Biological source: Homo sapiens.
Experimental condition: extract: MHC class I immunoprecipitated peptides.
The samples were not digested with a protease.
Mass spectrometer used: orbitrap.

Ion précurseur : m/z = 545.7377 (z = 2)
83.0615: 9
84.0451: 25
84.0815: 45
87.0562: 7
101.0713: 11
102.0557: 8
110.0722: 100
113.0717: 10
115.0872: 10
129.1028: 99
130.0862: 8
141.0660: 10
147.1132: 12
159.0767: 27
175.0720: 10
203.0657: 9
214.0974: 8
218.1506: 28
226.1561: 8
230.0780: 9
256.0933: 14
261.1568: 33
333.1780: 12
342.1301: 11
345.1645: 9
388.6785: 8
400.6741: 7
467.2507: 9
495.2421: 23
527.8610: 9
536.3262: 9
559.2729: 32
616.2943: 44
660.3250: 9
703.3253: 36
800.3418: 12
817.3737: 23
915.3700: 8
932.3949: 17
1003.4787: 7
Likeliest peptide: ASDNSGPEDAK
Estimated probability: 0.99
Modifications: none | Monoisotopic mass: 1089.4574 Da | Error: +3.1 ppm | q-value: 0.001 | Measured neutral mass: 1089.461 Da | Residues whose order the peaks leave open: A1-S2, P7-E8
Peak labels: [(129.10, "y1-H2O"), (84.08, "imm K-NH3"), (616.29, "y6"), (703.33, "y7"), (559.27, "y5"), (218.15, "y2"), (159.08, "b2"), (84.05, "imm E-H2O"), (817.37, "y8"), (932.39, "y9"), (256.09, "b3-H2O"), (333.18, "y3"), (800.34, "y8-NH3"), (147.11, "y1"), (342.13, "internal PED"), (141.07, "b2-H2O"), (130.09, "y1-NH3"), (915.37, "y9-NH3"), (102.06, "imm E"), (400.67, "y8-NH3++"), (87.06, "imm N")]